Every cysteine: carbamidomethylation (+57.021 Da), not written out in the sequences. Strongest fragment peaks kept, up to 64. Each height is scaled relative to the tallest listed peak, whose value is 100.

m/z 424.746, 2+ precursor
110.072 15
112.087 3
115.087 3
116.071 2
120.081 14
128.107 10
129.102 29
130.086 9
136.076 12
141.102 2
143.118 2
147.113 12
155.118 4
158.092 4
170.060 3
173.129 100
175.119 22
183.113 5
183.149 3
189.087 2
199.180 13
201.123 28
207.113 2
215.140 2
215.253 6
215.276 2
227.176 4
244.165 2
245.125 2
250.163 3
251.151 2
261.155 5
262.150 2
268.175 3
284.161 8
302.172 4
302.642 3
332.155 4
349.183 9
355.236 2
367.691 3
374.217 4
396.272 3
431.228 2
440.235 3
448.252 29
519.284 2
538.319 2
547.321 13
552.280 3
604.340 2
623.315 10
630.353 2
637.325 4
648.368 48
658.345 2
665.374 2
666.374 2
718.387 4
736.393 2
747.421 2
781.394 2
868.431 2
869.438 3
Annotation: y(1)+ at 175.119; y(2)+ at 262.150; y(3)+ at 349.183; y(4)+ at 448.252; y(5)+ at 547.321; y(6)+ at 648.368; b(2)+ at 201.123; b(3)+ at 302.172; y(1)-NH3+ at 158.092; y(2)-NH3+ at 245.125; y(3)-NH3+ at 332.155; y(4)-NH3+ at 431.228; y(6)-H2O+ at 630.353; b(2)-H2O+ at 183.113; b(3)-H2O+ at 284.161; a(2)+ at 173.129; internal-IT at 215.140; immonium R-NH3 at 112.087
Call: SITVVSSR
Match probability: 99%
PTMs: none
Elemental formula: C35H65N11O13
Matched intensity: 55%
Observed mass: 847.477 Da

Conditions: The analysed material came from Brachypodium distachyon. Conditions of this sample: material: leaf; health: healthy; extract: co-immunoprecipitation eluate, in-gel trypsin digest. The sample was digested using trypsin. Which instrument and fragmentation? Q Exactive HF and HCD.